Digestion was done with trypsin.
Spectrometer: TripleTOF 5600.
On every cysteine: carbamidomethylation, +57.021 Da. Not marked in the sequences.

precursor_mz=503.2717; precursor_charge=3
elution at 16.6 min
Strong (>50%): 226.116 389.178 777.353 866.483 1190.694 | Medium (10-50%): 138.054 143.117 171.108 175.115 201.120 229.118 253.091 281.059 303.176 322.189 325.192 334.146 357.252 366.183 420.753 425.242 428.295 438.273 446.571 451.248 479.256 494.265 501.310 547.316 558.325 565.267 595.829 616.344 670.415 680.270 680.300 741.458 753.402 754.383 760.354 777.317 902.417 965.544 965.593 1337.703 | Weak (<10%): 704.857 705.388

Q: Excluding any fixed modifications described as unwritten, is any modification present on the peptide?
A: Yes (oxidation on M3).

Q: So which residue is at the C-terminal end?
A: Arginine (R)

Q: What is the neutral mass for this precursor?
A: The value is 1506.793 Da, the product of (m/z − 1.00728) and 3.

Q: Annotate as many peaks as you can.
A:
303.176  y2 +QR
501.310  y4 +VV
616.344  y5 +D
753.402  y6 +H
866.483  y7 +L
965.544  y8 +V
547.316  y9 2+ +Q
595.829  y10 2+ +P
1337.703  y11 +M[+15.9949]
446.571  y11 3+
143.117  a2
438.273  PQVL internal

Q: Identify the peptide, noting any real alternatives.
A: VAM[+15.9949]PQVLHDVVQR
Probability correct: 99%